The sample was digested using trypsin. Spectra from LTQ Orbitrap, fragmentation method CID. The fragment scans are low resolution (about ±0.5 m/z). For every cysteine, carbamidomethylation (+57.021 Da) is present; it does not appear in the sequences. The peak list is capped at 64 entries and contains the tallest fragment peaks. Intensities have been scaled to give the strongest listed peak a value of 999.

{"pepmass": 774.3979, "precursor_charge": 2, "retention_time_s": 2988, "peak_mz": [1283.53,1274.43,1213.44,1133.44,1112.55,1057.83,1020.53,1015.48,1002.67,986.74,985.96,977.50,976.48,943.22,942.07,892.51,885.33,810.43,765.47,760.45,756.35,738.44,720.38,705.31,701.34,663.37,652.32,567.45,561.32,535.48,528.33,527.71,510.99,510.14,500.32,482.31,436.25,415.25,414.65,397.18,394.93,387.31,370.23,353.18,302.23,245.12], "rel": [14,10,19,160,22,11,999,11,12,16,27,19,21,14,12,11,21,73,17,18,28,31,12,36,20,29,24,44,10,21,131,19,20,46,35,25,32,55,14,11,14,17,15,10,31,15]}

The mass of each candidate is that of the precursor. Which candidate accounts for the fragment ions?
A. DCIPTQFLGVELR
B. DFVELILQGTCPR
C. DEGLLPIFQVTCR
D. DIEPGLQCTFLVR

Final answer: C, DEGLLPIFQVTCR.

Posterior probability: 99%
Ions assigned: y8 (1020.53), y9 (1133.44), b5 (528.33), y6 (810.43), b4 (415.25), y9^2 (567.45), a5 (500.32), y3 (436.25), b3 (302.23), b7 (738.44), y5 (663.37), y11^2 (652.32), b10 (1112.55), y4 (535.48), b2 (245.12)